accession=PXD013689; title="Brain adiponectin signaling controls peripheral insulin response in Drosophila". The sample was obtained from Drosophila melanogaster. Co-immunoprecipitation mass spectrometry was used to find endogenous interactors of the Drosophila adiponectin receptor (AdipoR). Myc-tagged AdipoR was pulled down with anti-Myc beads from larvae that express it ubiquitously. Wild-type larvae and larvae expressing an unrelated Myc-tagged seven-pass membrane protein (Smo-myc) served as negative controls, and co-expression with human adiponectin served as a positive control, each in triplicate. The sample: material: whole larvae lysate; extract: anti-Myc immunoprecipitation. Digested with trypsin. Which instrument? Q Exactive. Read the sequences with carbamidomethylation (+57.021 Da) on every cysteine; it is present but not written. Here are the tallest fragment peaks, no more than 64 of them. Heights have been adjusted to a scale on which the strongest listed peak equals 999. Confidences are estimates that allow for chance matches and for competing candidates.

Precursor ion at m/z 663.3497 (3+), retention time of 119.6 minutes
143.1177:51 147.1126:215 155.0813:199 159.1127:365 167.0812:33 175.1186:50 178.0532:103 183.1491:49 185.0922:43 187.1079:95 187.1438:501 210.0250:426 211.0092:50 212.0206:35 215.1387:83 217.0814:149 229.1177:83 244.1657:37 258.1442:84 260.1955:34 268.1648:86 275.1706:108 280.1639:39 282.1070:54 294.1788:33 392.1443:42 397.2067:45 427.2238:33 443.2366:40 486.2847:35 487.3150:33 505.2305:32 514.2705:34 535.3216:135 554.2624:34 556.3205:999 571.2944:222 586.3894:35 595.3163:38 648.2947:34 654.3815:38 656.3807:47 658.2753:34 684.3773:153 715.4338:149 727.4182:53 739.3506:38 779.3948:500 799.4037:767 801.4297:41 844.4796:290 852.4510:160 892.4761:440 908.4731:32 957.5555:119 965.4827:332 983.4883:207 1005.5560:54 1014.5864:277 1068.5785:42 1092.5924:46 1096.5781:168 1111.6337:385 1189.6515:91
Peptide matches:
#1 RTANAGLDPSILN(+0.98)EFLQK (0.95)
Chemical formula: C87H142N24O29 | Precursor mass error: -5.1 ppm | Bonds covered: 12 of 17 | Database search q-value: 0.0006 | Protein match: Protein smoothened (smo, P91682) | Organism: Drosophila melanogaster | Residues the ladder does not order: R1-N4, N13-E14, F15-L16
Marked peaks: 147.1126: y1+; 167.0812: int(PS-H2O); 185.0922: int(PS); 229.1177: int(LD); 258.1442: y2-NH3+; 268.1648: y4++; 275.1706: y2+; 392.1443: int(N(+0.98)EF); 443.2366: b4+; 505.2305: int(LN(+0.98)EF); 514.2705: b5+; 535.3216: y4+; 554.2624: b6-NH3+; 571.2944: b6+; 656.3807: a7+; 684.3773: b7+; 779.3948: y6+; 799.4037: b8+; 892.4761: y7+; 965.4827: b10-H2O+; 983.4883: b10+; 1005.5560: y8+; 1068.5785: a11+; 1092.5924: y9+; 1096.5781: b11+; 1189.6515: y10+